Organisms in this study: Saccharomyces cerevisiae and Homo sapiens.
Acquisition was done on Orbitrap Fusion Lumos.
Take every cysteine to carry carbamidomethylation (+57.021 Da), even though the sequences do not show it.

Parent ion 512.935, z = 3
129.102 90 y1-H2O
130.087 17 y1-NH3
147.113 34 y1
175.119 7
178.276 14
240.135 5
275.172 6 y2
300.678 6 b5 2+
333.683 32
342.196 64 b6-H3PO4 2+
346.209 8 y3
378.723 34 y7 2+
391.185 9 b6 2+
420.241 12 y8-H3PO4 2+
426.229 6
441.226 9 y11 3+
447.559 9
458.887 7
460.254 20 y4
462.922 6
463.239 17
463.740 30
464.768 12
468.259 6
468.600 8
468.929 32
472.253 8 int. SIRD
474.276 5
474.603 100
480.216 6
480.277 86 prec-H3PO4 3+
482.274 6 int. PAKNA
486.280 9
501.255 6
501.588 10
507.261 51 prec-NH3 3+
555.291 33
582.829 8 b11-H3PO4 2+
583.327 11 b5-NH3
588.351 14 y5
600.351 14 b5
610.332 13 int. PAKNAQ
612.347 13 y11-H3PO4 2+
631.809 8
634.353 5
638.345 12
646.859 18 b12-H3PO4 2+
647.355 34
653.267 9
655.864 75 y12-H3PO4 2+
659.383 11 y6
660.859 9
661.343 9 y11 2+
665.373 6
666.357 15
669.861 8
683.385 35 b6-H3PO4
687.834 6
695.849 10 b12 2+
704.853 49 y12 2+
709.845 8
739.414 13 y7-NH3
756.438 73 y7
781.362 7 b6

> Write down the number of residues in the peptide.
It contains 13 residues.

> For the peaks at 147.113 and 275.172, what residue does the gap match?
The residue matching the gap of 128.059 is glutamine (Q), residue mass 128.059.

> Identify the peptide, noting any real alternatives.
- KSIRDT[+79.9663]PAKNAQK (near certain)